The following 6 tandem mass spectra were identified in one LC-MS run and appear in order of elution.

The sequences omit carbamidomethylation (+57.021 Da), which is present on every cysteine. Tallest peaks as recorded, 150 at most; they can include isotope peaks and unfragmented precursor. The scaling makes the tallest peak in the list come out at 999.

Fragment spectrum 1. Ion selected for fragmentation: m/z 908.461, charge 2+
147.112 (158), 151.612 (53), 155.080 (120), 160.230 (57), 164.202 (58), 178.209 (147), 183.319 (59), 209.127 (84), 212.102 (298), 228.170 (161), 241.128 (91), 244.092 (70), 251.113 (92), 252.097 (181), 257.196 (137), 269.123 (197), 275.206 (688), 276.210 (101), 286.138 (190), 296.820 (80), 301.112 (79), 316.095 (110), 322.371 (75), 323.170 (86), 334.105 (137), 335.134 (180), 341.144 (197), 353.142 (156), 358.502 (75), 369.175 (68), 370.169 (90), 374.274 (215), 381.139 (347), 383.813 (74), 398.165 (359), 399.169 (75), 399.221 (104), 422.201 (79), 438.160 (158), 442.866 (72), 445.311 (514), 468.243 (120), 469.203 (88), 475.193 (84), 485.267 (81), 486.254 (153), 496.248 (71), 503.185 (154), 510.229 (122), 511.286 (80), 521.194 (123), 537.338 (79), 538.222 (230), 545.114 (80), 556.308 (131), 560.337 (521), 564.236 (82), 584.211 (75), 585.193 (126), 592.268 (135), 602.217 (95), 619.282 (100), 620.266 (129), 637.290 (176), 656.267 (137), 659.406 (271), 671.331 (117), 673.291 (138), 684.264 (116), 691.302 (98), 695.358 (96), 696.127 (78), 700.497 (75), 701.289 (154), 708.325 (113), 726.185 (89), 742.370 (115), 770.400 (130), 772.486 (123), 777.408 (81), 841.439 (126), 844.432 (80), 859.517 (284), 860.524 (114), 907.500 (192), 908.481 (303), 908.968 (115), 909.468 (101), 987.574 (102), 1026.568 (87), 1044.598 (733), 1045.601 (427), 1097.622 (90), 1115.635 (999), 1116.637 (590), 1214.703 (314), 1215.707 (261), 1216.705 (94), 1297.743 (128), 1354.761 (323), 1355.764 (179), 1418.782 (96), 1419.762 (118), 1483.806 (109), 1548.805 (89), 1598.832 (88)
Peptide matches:
1. GPNEGM[+15.9949]VAGQSLVDAVKK: 0.99
Mods: oxidation on M6 | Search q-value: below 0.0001
Explained peaks: y1+ 147.11, b2+ 155.08, internal PN 212.10, internal VK 228.17, a3+ 241.13, internal NE 244.09, b3-H2O+ 251.11, b3-NH3+ 252.10, y2-H2O+ 257.20, b3+ 269.12, y2+ 275.21, y2+ iso1 276.21, internal VDA 286.14, internal NEG 301.11, internal EGM[+15.9949]-H2O 316.10, internal EGM[+15.9949] 334.11, internal PNE 341.14, a4+ 370.17, y3+ 374.27, b4-NH3+ 381.14, b4+ 398.17, b4+ iso1 399.17, internal LVDA 399.22, b5-NH3+ 438.16, y4+ 445.31, b6-CH4SO+ 538.22, y5+ 560.34, b6-H2O+ 584.21, b6-NH3+ 585.19, b6+ 602.22, b7-CH4SO+ 637.29, y6+ 659.41, a7+ 673.29, b7-NH3+ 684.26, b7+ 701.29, b8-CH4SO+ 708.33, y7+ 772.49, y8+ 859.52, y8+ iso1 860.52, y9+ 987.57, y10+ 1044.60, y10+ iso1 1045.60, y11-H2O+ 1097.62, y11+ 1115.64, y11+ iso1 1116.64, y12+ 1214.70, y12+ iso1 1215.71, y12+ iso2 1216.71, y13-CH4SO+ 1297.74, y14-CH4SO+ 1354.76, y14-CH4SO+ iso1 1355.76, y15-CH4SO+ 1483.81

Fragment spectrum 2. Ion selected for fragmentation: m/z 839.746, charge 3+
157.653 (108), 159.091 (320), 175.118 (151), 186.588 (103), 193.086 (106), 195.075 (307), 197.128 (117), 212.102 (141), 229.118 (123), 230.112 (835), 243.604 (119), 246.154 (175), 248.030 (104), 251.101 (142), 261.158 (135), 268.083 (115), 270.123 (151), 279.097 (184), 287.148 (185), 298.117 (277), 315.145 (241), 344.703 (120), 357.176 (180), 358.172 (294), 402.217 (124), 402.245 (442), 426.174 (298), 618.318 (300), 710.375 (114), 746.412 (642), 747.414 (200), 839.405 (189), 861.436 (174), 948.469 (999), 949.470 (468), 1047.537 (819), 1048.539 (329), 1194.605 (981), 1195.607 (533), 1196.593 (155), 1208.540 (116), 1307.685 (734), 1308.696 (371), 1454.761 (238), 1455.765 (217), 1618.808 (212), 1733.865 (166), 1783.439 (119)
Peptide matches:
1. TQQWQLDYFLFVSDKTDLNR: 0.99
Mods: none | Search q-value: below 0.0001
Explained peaks: W immonium 159.09, y1+ 175.12, b2-H2O+ 212.10, internal LD 229.12, b2+ 230.11, internal DY-CO 251.10, internal FL 261.16, internal DY 279.10, internal QW-CO 287.15, internal QW 315.15, internal QLD 357.18, b3+ 358.17, y3+ 402.25, y5+ 618.32, y6+ 746.41, y6+ iso1 747.41, y7+ 861.44, y8+ 948.47, y8+ iso1 949.47, y9+ 1047.54, y9+ iso1 1048.54, y10+ 1194.61, y10+ iso1 1195.61, y11+ 1307.69, y11+ iso1 1308.70, y12+ 1454.76, y12+ iso1 1455.77

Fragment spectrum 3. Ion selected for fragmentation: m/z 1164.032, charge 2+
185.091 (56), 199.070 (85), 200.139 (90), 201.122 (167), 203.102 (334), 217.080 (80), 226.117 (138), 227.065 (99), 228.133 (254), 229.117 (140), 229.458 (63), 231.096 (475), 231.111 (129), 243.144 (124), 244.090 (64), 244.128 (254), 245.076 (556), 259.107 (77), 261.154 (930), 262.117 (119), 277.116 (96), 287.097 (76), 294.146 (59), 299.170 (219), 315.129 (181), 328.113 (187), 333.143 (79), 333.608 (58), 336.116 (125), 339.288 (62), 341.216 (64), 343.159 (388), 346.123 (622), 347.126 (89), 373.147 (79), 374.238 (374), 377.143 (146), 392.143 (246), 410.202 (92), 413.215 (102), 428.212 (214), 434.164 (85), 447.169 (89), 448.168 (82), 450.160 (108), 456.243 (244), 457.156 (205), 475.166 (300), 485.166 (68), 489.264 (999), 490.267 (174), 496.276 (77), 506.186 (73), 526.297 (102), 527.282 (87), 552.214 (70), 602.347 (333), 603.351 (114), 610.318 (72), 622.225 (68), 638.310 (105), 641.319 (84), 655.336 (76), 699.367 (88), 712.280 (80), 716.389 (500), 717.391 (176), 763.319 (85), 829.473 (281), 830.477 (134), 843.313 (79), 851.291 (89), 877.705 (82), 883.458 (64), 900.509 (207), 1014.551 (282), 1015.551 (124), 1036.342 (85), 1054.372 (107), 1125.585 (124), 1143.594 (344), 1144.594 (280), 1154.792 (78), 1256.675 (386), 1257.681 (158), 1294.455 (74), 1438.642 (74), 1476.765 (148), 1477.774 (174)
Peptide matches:
1. TEDEFNDGYIENALNIDINK: 0.99
Mods: none | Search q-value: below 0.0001
Explained peaks: internal LN-CO 200.14, internal ID-CO 201.12, a2+ 203.10, internal ED-CO 217.08, internal ED-H2O 227.07, internal LN 228.13, internal ID 229.12, b2+ 231.10, y2-H2O+ 243.14, internal EN 244.09, y2-NH3+ 244.13, internal ED 245.08, internal EF-H2O 259.11, y2+ 261.15, internal FN 262.12, internal EF 277.12, internal NDG 287.10, internal NAL 299.17, internal ENA 315.13, b3-H2O+ 328.11, internal DGY 336.12, internal LNI 341.22, internal NID 343.16, b3+ 346.12, b3+ iso1 347.13, y3+ 374.24, internal FND 377.14, internal DEF 392.14, internal NALN 413.22, internal IENA 428.21, internal FNDG 434.16, a4+ 447.17, internal NDGY 450.16, internal LNID 456.24, b4-H2O+ 457.16, b4+ 475.17, y4+ 489.26, y4+ iso1 490.27, internal DEFN 506.19, y5+ 602.35, y5+ iso1 603.35, y6-NH3+ 699.37, y6+ 716.39, y6+ iso1 717.39, y7+ 829.47, y7+ iso1 830.48, y8+ 900.51, y9+ 1014.55, y9+ iso1 1015.55, y10-H2O+ 1125.59, y10+ 1143.59, y10+ iso1 1144.59, y11+ 1256.68, y11+ iso1 1257.68, y13+ 1476.77, y13+ iso1 1477.77

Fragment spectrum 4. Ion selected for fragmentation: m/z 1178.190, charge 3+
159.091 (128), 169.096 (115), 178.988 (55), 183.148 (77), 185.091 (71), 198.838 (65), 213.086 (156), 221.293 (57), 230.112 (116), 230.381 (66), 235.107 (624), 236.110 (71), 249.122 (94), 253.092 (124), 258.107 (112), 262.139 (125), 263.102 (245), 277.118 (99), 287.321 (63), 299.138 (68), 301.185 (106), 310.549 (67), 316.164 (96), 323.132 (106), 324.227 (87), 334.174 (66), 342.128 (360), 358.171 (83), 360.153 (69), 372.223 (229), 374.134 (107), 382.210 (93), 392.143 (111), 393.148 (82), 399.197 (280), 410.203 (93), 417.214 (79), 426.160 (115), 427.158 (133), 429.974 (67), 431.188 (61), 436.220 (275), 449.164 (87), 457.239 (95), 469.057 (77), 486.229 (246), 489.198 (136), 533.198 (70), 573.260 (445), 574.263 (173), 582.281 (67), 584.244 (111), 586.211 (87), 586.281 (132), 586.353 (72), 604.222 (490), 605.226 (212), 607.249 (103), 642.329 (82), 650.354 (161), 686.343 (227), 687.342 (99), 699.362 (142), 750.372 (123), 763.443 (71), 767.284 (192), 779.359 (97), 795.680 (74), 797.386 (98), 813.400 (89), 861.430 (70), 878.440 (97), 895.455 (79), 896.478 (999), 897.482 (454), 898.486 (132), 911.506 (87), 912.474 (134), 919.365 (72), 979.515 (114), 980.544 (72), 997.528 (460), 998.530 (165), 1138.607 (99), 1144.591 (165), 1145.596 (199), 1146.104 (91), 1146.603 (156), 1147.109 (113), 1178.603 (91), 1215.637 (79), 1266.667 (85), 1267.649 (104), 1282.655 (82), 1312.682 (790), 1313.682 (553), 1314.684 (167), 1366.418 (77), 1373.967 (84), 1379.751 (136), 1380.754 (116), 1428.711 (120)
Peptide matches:
1. DFEGWTQEQGLYYPDEFDPAFTPIISSHDK: 0.90
Mods: none | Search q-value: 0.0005
Explained peaks: W immonium 159.09, internal PA 169.10, internal PD-CO 185.09, internal PD 213.09, internal TQ 230.11, a2+ 235.11, a2+ iso1 236.11, internal FT 249.12, internal HD 253.09, internal QE 258.11, y2+ 262.14, b2+ 263.10, internal FE 277.12, internal PAF 316.16, internal PII 324.23, internal GLY 334.17, internal PDE 342.13, internal FDP 360.15, b3-H2O+ 374.13, b3+ 392.14, y3+ 399.20, internal PAFT 417.21, internal SSHD 427.16, internal FDPA 431.19, b4+ 449.16, y4+ 486.23, internal PDEF 489.20, y5+ 573.26, y5+ iso1 574.26, internal PDEFD 604.22, internal PDEFD iso1 605.23, y6+ 686.34, y6+ iso1 687.34, y8+ 896.48, y8+ iso1 897.48, y8+ iso2 898.49, y9-H2O+ 979.52, y9+ 997.53, y9+ iso1 998.53, y10+ 1144.59, y10+ iso1 1145.60, y10+ iso2 1146.60, y11+ 1215.64, y12+ 1312.68, y12+ iso1 1313.68, y12+ iso2 1314.68
Another precursor seems to contribute: KNDVELNVLQEYFLTIAM[+15.9949]AK (2+, m/z 1178.11): b3+ 358.17, y4+ 436.22, b4+ 457.24, b5+ 586.28, y6+ 650.35, b6+ 699.36, b8+ 912.47, b11+ 1282.66

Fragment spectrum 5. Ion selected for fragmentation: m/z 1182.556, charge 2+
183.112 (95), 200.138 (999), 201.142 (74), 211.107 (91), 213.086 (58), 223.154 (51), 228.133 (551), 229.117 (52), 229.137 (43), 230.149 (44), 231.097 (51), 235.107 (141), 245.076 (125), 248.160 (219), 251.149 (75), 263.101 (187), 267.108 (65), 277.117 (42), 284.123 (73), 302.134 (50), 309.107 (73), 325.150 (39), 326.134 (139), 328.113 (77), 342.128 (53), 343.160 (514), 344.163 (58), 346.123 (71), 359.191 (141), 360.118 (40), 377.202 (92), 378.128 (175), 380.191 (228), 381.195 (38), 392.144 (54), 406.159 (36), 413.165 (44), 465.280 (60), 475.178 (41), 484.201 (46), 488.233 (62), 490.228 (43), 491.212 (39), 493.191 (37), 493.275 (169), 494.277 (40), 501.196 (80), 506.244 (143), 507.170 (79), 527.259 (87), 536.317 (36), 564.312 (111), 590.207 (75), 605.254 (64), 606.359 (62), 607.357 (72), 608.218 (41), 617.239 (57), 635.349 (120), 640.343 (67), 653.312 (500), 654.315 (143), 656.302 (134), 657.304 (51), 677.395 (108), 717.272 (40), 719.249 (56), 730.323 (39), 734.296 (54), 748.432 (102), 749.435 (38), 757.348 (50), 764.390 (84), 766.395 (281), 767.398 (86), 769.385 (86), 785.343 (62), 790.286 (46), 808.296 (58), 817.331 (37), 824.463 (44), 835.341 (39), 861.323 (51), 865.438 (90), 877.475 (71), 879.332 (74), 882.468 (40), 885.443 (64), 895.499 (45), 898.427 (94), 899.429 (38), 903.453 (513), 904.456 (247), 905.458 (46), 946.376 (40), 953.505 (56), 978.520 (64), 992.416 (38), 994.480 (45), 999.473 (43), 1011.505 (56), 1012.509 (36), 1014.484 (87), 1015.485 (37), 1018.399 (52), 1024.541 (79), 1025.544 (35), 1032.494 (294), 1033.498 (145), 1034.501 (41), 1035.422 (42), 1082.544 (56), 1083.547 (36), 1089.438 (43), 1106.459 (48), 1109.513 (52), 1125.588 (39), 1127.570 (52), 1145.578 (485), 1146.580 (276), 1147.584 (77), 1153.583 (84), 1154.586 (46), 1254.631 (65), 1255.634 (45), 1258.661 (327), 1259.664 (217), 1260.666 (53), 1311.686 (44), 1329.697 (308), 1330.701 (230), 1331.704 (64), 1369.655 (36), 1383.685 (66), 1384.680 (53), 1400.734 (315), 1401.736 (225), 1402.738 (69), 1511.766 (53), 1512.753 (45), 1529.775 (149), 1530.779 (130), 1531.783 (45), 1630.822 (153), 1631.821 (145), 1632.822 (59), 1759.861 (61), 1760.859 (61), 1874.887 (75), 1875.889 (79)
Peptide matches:
1. NIDFDETEAAILEHIFEETK: 0.99
Mods: none | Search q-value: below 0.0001
Explained peaks: a2+ 200.14, a2+ iso1 201.14, b2-NH3+ 211.11, internal ET-H2O 213.09, internal HI-CO 223.15, b2+ 228.13, internal ID 229.12, b2+ iso1 229.14, y2-H2O+ 230.15, internal ET 231.10, internal DF-CO 235.11, internal DE 245.08, y2+ 248.16, internal HI 251.15, internal DF 263.10, internal EH 267.11, internal FE 277.12, internal TEA-H2O 284.12, internal TEA 302.13, b3-H2O+ 325.15, b3-NH3+ 326.13, internal DET-H2O 328.11, b3+ 343.16, b3+ iso1 344.16, internal DET 346.12, y3-H2O+ 359.19, y3+ 377.20, internal DFD 378.13, internal LEH 380.19, internal LEH iso1 381.20, internal FDE 392.14, internal FEE 406.16, y4-H2O+ 488.23, b4+ 490.23, internal IDFD 491.21, internal FDET 493.19, internal ILEH 493.28, internal ILEH iso1 494.28, y4+ 506.24, internal DFDE 507.17, internal EHIF 527.26, b5+ 605.25, y5+ 653.31, y5+ iso1 654.32, b6-NH3+ 717.27, b6+ 734.30, y6+ 766.40, y6+ iso1 767.40, b7-H2O+ 817.33, b7+ 835.34, y7-H2O+ 885.44, y7+ 903.45, y7+ iso1 904.46, y7+ iso2 905.46, b8-H2O+ 946.38, y8-H2O+ 1014.48, y8-H2O+ iso1 1015.49, b9-NH3+ 1018.40, y8+ 1032.49, y8+ iso1 1033.50, y8+ iso2 1034.50, b9+ 1035.42, b10-NH3+ 1089.44, b10+ 1106.46, b19++ 1109.51, y9-H2O+ 1127.57, y9+ 1145.58, y9+ iso1 1146.58, y9+ iso2 1147.58, y10+ 1258.66, y10+ iso1 1259.66, y10+ iso2 1260.67, y11-H2O+ 1311.69, y11+ 1329.70, y11+ iso1 1330.70, y11+ iso2 1331.70, y12+ 1400.73, y12+ iso1 1401.74, y12+ iso2 1402.74, y13-H2O+ 1511.77, y13+ 1529.78, y13+ iso1 1530.78, y13+ iso2 1531.78, y14+ 1630.82, y14+ iso1 1631.82, y14+ iso2 1632.82, y15+ 1759.86, y15+ iso1 1760.86, y16+ 1874.89, y16+ iso1 1875.89

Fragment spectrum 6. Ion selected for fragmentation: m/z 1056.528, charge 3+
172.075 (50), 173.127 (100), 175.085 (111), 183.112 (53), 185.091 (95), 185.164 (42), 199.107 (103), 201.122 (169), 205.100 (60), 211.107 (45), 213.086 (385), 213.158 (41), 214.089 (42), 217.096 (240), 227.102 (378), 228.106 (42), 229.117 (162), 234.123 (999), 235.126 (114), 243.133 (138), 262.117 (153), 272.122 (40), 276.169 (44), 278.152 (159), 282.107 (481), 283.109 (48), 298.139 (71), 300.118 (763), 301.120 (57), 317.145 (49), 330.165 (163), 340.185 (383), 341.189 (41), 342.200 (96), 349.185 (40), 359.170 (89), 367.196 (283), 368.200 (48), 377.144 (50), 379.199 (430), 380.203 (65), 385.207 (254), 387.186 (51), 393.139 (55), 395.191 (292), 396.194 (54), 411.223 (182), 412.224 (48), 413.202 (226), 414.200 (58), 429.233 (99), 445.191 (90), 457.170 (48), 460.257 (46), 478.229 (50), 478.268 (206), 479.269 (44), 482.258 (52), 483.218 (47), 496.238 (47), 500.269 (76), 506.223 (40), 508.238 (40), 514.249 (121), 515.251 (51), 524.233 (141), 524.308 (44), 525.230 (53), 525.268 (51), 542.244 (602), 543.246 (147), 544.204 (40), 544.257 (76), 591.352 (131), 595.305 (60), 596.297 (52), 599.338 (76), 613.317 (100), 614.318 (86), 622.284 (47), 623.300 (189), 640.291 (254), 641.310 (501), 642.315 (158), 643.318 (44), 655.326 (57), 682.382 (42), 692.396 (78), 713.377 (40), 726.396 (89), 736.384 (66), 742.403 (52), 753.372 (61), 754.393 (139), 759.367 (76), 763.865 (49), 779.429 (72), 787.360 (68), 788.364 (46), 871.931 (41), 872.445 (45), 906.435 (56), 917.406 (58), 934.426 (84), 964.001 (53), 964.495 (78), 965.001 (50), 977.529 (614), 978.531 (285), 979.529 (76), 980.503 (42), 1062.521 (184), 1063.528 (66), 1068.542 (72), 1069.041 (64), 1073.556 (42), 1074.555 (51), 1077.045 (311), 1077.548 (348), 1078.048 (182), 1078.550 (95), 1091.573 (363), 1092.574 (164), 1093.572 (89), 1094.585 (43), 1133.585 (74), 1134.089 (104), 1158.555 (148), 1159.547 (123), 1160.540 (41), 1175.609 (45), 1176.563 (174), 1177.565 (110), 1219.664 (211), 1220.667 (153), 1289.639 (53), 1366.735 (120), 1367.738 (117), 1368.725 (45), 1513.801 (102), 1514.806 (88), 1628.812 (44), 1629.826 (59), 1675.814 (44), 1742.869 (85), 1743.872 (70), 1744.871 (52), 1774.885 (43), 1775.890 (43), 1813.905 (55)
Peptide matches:
1. NFPDSIEVIPELANDFFKNPTSTLVTMK: 0.99
Mods: none | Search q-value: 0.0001
Explained peaks: a2+ 234.12, a2+ iso1 235.13, b2+ 262.12, y2+ 278.15, internal PDS-H2O 282.11, internal PDS-H2O iso1 283.11, internal PDS 300.12, internal PDS iso1 301.12, internal SIE 330.17, internal IPE 340.19, internal IPE iso1 341.19, internal IEV 342.20, b3+ 359.17, internal NDF 377.14, y3+ 379.20, y3+ iso1 380.20, internal PTST 387.19, internal PELA 411.22, internal PELA iso1 412.22, internal PDSI 413.20, internal SIEV 429.23, internal DSIE 445.19, b4-NH3+ 457.17, y4-H2O+ 460.26, y4+ 478.27, y4+ iso1 479.27, internal PTSTL 500.27, internal PELAN 525.27, internal PDSIE 542.24, internal PDSIE iso1 543.25, b5-NH3+ 544.20, y5+ 591.35, internal PTSTLV 599.34, internal PELAND 640.29, internal PDSIEV 641.31, internal PDSIEV iso1 642.32, internal PDSIEV iso2 643.32, y6+ 692.40, y7+ 779.43, y15++ 871.93, y17++ 964.00, y17++ iso1 964.50, y17++ iso2 965.00, y9+ 977.53, y9+ iso1 978.53, y9+ iso2 979.53, y19-NH3++ 1068.54, y19-NH3++ iso1 1069.04, y10-H2O+ 1073.56, y10-NH3+ 1074.56, y19++ 1077.05, y19++ iso1 1077.55, y19++ iso2 1078.05, y19++ iso3 1078.55, y10+ 1091.57, y10+ iso1 1092.57, y10+ iso2 1093.57, y20++ 1133.59, y20++ iso1 1134.09, y11+ 1219.66, y11+ iso1 1220.67, y12+ 1366.74, y12+ iso1 1367.74, y13+ 1513.80, y13+ iso1 1514.81, y15+ 1742.87, y15+ iso1 1743.87, y15+ iso2 1744.87, y16+ 1813.91

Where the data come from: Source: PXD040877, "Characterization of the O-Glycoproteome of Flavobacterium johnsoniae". The sample derives from Flavobacterium johnsoniae UW101. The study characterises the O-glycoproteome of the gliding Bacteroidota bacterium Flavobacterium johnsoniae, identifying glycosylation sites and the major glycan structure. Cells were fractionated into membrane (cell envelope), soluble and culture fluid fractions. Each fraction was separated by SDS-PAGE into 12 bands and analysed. The proteins had been digested by trypsin. Instrument of acquisition: Orbitrap Fusion Lumos.